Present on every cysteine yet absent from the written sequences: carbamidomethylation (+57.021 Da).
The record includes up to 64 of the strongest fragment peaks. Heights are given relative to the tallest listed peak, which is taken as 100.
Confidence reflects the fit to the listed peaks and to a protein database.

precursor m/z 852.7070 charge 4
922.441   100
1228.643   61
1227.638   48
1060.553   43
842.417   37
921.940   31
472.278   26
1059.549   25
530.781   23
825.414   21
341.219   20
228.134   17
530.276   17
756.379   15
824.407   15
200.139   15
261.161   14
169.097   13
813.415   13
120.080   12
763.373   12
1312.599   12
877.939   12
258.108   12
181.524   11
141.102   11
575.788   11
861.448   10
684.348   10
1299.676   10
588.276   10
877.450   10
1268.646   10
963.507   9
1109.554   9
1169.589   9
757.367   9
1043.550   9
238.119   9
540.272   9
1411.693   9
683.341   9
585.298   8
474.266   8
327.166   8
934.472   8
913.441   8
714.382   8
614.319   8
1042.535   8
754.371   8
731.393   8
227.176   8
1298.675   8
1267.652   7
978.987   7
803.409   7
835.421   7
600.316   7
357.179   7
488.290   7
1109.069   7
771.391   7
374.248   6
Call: LQSHFASAPGTAVQEVFLLLAPAPTFNQPVEK
How sure: 90%
Molecular formula: C158H243N39O45
Monoisotopic mass: 3406.7925 Da
Precursor mass error: +1.9 ppm
Share of listed intensity explained: 50%
Backbone bonds with an ion: 9 of 31
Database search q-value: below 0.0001
Protein's organism: Toxoplasma gondii
Precursor neutral mass: 3406.799 Da
Identified fragments: y4 at 472.278; y6 at 714.382; y7 at 861.448; y9 at 1059.549; y9++ at 530.276; y11 at 1227.638; y11++ at 614.319; y12 at 1298.675; b6 at 684.348; b8 at 842.417; b13 at 1267.652; b8-H2O at 824.407; b9-NH3 at 922.441; b11-H2O++ at 540.272; b12-H2O++ at 575.788; b15-NH3++ at 754.371; b16-H2O++ at 803.409; int. ASAP at 327.166; int. VQE at 357.179; int. FLL at 374.248; int. PTFNQ at 588.276; imm(F) at 120.080; y11 M+1 at 1228.643; b13 M+1 at 1268.646; y12 M+1 at 1299.676

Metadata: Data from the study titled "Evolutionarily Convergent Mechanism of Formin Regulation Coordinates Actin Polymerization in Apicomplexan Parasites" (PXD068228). The origin of the sample is Toxoplasma gondii ME49. Sample conditions: strain: ME49; extract: in-gel tryptic digest. Proteolysis was carried out with trypsin. Source instrument: Orbitrap Eclipse.